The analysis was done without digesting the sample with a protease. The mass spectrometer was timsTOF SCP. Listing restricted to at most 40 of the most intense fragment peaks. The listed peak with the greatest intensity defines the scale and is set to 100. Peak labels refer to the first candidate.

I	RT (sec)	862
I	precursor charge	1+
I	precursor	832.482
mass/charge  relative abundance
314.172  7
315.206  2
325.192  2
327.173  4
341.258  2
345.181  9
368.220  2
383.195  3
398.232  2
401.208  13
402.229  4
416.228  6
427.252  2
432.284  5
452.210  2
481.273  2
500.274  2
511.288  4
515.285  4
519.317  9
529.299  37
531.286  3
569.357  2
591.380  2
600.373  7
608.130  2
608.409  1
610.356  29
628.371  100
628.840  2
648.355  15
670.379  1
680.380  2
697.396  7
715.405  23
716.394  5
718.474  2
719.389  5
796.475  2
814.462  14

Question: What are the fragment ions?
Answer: y4 432.28 | y5 +S 519.32 | y6 +E 648.36 | y7 +A 719.39 | b3 +LAE 314.17 | b4 +S 401.21 | b5 +K 529.30 | b6 +V 628.37 | b7 +S 715.41 | b4-H2O 383.20 | b5-H2O 511.29 | b6-H2O 610.36 | b7-H2O 697.40 | a6 600.37 | precursor-H2O 814.46 | int SKV 315.21 | int ESK-H2O 327.17 | int ESK 345.18

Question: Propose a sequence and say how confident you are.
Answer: LAESKVSV
Certainty: fairly confident